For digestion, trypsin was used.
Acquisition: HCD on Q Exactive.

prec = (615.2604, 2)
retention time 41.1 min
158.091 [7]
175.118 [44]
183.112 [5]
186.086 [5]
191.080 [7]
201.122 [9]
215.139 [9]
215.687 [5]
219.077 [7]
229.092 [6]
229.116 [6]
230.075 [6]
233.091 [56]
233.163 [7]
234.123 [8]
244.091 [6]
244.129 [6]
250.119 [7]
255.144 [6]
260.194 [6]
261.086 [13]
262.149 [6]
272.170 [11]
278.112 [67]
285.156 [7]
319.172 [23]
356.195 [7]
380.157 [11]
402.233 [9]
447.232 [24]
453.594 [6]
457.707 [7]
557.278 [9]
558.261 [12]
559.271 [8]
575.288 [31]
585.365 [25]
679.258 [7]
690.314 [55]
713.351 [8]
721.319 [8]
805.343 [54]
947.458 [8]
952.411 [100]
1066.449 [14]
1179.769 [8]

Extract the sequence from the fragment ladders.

With a charge of 2+, the precursor at m/z 615.2604 amounts to 1228.506 Da as a neutral molecule.

From the C-terminus, the y series, with water plus one proton (19.018) as its origin:
y1 175.118: +156.100 = R
y2 262.149: +87.031 = S
y3 319.172: +57.023 = G
y4 447.232: +128.060 = Q
y5 575.288: +128.056 = Q
y6 690.314: +115.026 = D
y7 805.343: +115.029 = D
y8 952.411: +147.068 = F
y9 1066.449: +114.038 = N
The whole peptide (MH+) lies 163.06 above the last y ion, matching Y

matched_peptide = YNFDDQQGSR; calculated_mass = 1228.511 Da.

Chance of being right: 0.99
Peak annotations: 175.118 y1, 262.149 y2, 319.172 y3, 447.232 y4, 575.288 y5, 690.314 y6, 805.343 y7, 952.411 y8, 1066.449 y9, 278.112 b2, 158.091 y1-NH3, 557.278 y5-H2O, 558.261 y5-NH3, 261.086 b2-NH3, 250.119 a2, 186.086 int(QG), 244.091 int(DQ)